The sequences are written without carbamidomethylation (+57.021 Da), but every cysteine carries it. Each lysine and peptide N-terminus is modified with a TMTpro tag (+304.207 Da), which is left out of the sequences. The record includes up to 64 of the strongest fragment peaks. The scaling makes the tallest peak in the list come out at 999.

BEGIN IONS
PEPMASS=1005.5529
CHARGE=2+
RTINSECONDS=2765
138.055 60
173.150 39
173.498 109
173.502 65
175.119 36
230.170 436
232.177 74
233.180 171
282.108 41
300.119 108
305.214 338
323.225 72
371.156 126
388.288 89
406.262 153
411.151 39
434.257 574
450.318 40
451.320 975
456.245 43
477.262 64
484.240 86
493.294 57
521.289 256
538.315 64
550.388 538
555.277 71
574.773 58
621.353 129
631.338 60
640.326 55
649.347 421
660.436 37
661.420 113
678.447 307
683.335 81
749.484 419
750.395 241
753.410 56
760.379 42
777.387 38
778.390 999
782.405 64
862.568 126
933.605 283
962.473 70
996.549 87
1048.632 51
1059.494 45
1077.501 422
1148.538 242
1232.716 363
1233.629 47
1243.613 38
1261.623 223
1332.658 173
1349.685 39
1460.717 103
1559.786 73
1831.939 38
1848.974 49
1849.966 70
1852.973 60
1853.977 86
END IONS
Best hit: ESQEPSDALAQVK
Match confidence: 0.99
Bonds covered: 11 of 12
Source protein: ARFGEF family member 3 (Arfgef3, D3ZF86)
Protein's organism: Rattus norvegicus
Order not fixed by the main ion series: P5-S6
Annotated peaks:
ion	m/z
internal PSD-H2O	282.108
internal PSD	300.119
cleaved tag	305.214
internal PSDA	371.156
a1	406.262
b1	434.257
y1	451.320
internal PSDAL	484.240
a2	493.294
b2	521.289
y2	550.388
internal PSDALA	555.277
a3	621.353
b3-H2O	631.338
b3	649.347
y3-H2O	660.436
y3-NH3	661.420
y3	678.447
y4	749.484
a4	750.395
b4-H2O	760.379
b4	778.390
y5	862.568
y6	933.605
b6	962.473
parent-H2O²⁺	996.549
y7	1048.632
b7-H2O	1059.494
b7	1077.501
b8	1148.538
y9	1232.716
a9	1233.629
b9-H2O	1243.613
b9	1261.623
b10	1332.658
b11	1460.717
b12	1559.786

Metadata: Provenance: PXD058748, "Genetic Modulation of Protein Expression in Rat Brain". The sample is from Rattus norvegicus. Conditions of this sample: material: whole brain. Protein digestion was performed with trypsin. Tandem mass spectra were obtained on Orbitrap Fusion by means of HCD fragmentation.